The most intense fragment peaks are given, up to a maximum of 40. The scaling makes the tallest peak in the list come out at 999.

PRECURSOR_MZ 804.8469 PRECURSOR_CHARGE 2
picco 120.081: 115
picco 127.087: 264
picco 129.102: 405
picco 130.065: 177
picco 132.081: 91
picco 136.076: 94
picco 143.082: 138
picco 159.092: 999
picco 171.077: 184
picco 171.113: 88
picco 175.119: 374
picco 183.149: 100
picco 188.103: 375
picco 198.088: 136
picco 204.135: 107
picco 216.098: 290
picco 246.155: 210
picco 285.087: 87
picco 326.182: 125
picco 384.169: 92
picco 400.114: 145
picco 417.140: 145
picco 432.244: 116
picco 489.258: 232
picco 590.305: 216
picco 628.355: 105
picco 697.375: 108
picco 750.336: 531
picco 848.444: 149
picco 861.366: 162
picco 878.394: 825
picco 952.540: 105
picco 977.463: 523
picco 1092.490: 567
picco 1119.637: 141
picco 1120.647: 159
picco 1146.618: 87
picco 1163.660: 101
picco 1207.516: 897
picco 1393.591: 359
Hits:
- NTWDDVQC[Carbamidomethyl]TGWAR (confident, 99%)
Elemental formula: C68H97N21O23S; Calculated mass: 1607.6787 Da; Precursor mass error: +0.3 ppm; Matched intensity: 68%; Backbone bonds with an ion: 10 of 12; Measured neutral mass: 1607.679 Da
Ion assignments:
  159.092 Imm-W
  175.119 y1
  188.103 a2
  198.088 b2-H2O
  216.098 b2
  246.155 y2
  384.169 b3-H2O
  417.140 int. WDD
  489.258 y4
  590.305 y5
  750.336 y6
  861.366 y7-NH3
  878.394 y7
  977.463 y8
  1092.490 y9
  1207.516 y10
  1393.591 y11

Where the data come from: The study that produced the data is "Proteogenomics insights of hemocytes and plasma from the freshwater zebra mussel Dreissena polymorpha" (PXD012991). Source organism: Dreissena polymorpha. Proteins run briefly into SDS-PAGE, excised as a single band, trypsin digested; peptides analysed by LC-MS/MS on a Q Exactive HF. The peptides come from proteins digested with trypsin.